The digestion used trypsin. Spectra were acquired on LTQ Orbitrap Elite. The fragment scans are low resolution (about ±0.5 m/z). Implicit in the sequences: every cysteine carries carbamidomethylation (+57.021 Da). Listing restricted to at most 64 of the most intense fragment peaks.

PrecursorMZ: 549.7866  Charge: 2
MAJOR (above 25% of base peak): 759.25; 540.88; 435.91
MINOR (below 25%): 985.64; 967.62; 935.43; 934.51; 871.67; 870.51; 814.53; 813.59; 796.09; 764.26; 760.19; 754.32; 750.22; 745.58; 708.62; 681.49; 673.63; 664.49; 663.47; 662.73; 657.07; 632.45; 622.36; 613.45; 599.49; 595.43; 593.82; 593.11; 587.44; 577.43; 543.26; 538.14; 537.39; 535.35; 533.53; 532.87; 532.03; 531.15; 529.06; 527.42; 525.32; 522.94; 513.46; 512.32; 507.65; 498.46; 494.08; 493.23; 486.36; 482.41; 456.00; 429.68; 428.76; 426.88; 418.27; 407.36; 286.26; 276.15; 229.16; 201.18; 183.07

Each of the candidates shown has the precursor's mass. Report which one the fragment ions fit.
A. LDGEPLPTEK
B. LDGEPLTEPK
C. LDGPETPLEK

Candidate C: LDGPETPLEK.

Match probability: 99%
Identified fragments: a(2) 201.18 | b(2) 229.16 | y(2) 276.15 | b(3) 286.26 | y(8)^2+ 435.91 | y(4) 486.36 | b(5) 512.32 | p-18^2+ 540.88 | y(5) 587.44 | b(6)-18 595.43 | b(6) 613.45 | y(7) 813.59 | y(7) isotope 814.53 | y(8) 870.51 | y(8) isotope 871.67 | b(9)-18 934.51 | b(9)-18 isotope 935.43 | y(9)-18 967.62 | y(9) 985.64